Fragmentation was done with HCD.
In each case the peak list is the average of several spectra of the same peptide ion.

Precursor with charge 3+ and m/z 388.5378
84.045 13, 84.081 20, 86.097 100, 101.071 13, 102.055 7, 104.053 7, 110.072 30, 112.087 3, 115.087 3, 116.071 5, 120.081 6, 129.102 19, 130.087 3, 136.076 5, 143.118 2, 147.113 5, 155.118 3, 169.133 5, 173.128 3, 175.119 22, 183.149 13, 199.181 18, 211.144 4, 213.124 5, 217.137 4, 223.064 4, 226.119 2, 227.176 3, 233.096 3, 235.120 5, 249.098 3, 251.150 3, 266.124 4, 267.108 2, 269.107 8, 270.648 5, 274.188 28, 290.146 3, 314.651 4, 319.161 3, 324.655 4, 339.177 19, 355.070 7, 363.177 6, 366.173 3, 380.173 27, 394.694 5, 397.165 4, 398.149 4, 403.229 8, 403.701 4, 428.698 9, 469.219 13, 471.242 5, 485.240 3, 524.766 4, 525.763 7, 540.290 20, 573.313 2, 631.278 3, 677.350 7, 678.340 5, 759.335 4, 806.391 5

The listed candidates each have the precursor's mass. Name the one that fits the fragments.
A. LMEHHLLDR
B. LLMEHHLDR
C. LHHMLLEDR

Option: B; peptide: LLMEHHLDR. The counts of b and y ions that match are 5 for A, 12 for B and 4 for C.

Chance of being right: 99%
Assignments: 175.119: y1, 290.146: y2, 403.229: y3, 540.290: y4, 270.648: y4^2, 677.350: y5, 339.177: y5^2, 806.391: y6, 403.701: y6^2, 469.219: y7^2, 525.763: y8^2, 227.176: b2, 394.694: y6-18^2, 199.181: a2, 249.098: internal-EH-18, 251.150: internal-HL, 267.108: internal-EH, 366.173: internal-HLD, 398.149: internal-MEH, 84.045: Imm-E-18, 86.097: Imm-L/I, 102.055: Imm-E, 104.053: Imm-M, 110.072: Imm-H, 112.087: Imm-R-17